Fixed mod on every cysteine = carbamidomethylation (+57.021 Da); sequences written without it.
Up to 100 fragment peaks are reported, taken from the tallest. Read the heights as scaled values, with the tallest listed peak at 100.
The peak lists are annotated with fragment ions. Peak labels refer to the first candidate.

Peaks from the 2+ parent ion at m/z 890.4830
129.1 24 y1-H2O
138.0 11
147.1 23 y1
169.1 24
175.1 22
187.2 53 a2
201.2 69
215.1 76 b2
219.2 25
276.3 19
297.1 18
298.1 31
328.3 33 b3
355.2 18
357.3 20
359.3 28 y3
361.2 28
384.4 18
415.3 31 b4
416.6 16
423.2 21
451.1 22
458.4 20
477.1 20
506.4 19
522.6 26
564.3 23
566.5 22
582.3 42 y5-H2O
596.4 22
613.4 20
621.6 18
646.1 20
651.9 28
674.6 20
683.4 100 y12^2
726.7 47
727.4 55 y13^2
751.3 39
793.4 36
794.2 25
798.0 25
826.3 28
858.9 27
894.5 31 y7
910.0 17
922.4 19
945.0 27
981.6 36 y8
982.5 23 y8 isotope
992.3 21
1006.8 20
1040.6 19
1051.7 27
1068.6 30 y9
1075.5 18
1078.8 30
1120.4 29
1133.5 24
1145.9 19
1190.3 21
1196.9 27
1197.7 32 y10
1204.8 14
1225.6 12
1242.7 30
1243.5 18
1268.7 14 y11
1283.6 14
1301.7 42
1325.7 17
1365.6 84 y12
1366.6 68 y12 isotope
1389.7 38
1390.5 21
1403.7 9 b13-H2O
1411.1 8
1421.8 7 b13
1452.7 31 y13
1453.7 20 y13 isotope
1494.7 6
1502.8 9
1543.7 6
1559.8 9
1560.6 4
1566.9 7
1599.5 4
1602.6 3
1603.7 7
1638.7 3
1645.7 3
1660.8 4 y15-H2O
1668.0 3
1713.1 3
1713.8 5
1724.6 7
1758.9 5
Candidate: TLISPAESSM[Oxidation]FQILVK, probability 99%
Mods: oxidation on M10
Formula: C80H134N18O25S
Monoisotopic mass: 1778.9488 Da
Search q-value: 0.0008
Source protein: Periostin (postnb, A0A0R4IS83)
Residues: 490-505
Organism: Danio rerio
Precursor neutral mass: 1778.951 Da
Residues whose order the peaks leave open: T1-L2, M10-I13, L14-V15

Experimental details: Derived from Danio rerio. Experimental condition: material: extracellular vesicles. Proteins were proteolysed with trypsin. MS2 spectra: HCD, acquired on LTQ Orbitrap. MS2 resolution: low (0.5 m/z tolerance).